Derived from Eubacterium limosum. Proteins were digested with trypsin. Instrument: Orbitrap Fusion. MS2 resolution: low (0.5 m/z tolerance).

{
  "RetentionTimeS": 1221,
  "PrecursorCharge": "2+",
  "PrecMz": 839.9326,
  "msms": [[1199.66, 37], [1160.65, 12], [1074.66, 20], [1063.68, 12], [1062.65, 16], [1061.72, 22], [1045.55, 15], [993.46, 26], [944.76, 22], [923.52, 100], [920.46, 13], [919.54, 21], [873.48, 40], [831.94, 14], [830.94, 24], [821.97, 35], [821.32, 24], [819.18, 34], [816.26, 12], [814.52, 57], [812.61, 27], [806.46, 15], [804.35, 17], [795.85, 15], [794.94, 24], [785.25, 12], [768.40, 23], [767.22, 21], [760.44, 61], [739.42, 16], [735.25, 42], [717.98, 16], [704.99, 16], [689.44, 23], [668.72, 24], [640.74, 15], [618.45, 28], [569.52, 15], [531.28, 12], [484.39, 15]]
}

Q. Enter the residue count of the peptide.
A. 16 residues long.

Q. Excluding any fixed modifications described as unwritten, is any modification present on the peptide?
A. None to report.

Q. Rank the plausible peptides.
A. MLVHHAALAESVGTDK
Match confidence: 99%

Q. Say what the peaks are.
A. 735.25: y7; 806.46: y8; 919.54: y9; 1061.72: y11; 531.28: y11++; 668.72: y13++; 717.98: y14++; 618.45: b5; 689.44: b6; 760.44: b7; 873.48: b8; 944.76: b9; 1160.65: b11; 830.94: p-H2O++; 920.46: y9 13C; 1062.65: y11 13C

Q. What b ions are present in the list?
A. b5, b6, b7, b8, b9 and b11.

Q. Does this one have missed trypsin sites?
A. None.

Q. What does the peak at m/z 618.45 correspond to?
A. Peak m/z 618.45 -> b5: the first 5 residues (MLVHH), charge 1+.

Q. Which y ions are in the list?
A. y7, y8, y9, y11, y13 and y14.